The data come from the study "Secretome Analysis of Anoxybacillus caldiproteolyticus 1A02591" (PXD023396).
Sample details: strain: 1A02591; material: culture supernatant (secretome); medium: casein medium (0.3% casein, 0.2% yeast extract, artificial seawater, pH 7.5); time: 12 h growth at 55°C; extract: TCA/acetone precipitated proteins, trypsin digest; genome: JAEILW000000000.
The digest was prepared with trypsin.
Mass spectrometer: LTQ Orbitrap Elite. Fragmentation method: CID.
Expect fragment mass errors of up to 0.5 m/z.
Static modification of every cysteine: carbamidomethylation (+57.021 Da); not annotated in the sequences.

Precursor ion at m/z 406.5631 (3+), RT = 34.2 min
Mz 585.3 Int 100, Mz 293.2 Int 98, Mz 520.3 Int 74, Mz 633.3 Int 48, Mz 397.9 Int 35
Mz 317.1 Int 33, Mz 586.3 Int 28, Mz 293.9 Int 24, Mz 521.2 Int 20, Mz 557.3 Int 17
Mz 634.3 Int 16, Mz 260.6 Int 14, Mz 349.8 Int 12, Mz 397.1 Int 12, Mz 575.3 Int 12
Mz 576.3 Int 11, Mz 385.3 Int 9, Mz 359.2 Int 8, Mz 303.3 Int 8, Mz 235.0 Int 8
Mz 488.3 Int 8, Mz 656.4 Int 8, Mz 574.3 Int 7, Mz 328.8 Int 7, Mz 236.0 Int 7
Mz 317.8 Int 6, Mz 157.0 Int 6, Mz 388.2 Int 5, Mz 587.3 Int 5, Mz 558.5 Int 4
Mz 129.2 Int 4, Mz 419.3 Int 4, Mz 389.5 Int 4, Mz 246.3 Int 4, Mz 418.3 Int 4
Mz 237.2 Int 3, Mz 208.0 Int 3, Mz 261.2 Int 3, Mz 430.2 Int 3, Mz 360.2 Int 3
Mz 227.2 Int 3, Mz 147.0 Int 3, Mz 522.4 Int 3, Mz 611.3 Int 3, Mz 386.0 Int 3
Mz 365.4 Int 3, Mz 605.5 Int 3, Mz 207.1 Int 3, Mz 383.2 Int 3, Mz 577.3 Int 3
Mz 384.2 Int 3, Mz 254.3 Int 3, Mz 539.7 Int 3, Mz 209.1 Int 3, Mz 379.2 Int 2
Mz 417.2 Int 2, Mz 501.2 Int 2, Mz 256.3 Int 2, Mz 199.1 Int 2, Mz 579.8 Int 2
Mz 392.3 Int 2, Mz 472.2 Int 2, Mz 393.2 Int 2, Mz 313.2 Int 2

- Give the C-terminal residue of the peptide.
  It is arginine (R).

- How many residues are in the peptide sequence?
  Its length is 10 residues.

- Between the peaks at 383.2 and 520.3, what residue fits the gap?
  It works out to 137.1, which fits histidine (H) (residue mass 137.1).

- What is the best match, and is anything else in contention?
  {"RPEHLPEIAR": "99%"}

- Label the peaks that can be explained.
  y3 at 359.2, y4 at 488.3, y5 at 585.3, y5++ at 293.2, y6++ at 349.8, b2 at 254.3, b3 at 383.2, b4 at 520.3, b4++ at 260.6, b5 at 633.3, b5++ at 317.1, b7++ at 430.2, b4 M+1 at 521.2, y5 M+1 at 586.3, b5 M+1 at 634.3

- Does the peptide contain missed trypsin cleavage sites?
  There are none.

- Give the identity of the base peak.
  That peak, m/z 585.3, is y5: the last 5 residues (PEIAR), charge 1+.